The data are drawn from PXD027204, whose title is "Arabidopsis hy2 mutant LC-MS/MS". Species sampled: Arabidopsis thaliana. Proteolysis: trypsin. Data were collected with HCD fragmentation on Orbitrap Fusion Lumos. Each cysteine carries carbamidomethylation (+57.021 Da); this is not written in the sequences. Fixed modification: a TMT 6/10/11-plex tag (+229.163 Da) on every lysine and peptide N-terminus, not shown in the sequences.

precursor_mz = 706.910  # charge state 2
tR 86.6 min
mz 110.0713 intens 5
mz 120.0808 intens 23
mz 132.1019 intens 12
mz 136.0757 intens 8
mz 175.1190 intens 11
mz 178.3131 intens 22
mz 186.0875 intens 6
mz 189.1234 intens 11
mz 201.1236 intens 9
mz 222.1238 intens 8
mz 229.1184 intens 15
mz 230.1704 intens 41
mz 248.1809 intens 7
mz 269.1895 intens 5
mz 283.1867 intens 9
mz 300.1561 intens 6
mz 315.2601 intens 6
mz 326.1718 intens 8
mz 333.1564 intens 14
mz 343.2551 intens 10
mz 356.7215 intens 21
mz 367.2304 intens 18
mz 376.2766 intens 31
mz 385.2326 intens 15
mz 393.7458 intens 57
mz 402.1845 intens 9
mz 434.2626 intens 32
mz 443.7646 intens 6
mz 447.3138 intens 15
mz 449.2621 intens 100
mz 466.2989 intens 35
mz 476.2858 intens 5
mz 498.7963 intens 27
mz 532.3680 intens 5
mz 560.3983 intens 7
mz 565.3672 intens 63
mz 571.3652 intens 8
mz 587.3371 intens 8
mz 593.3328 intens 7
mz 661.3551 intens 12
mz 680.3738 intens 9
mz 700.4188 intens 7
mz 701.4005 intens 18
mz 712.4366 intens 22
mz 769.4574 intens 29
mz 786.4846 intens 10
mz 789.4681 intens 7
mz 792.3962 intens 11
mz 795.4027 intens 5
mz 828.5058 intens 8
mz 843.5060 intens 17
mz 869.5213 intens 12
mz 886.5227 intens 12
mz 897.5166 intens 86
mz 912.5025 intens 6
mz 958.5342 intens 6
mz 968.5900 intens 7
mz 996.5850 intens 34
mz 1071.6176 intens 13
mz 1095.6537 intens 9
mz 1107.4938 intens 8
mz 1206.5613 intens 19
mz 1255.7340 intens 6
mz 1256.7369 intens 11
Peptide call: HVVFGQVVEGL
Reliability: very high, 99%
Modifications: only the fixed ones | Formula: C63[13C]4H106N15[15N]O17 | Monoisotopic mass: 1411.8026 Da | Bond coverage: 10 of 10 | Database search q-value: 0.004 | Neutral mass: 1411.805 Da | Termini: one end was not made by the enzyme | Order not shown by the fragments: none
Marked peaks: b6 2+ = 449.2621, b6 = 897.5166, b3 = 565.3672, tag ion = 230.1704, b2 = 466.2989, b7 = 996.5850, b5 = 769.4574, b7 2+ = 498.7963, imm. F = 120.0808, b4 = 712.4366, b1 = 367.2304, b5 2+ = 385.2326, internal VE = 229.1184, internal FGQ = 333.1564, a6 = 869.5213, y1 = 132.1019, y2 = 189.1234, b8 = 1095.6537, internal VE-CO = 201.1236, a7 = 968.5900, internal GQ = 186.0875, y3-H2O = 300.1561, imm. H = 110.0713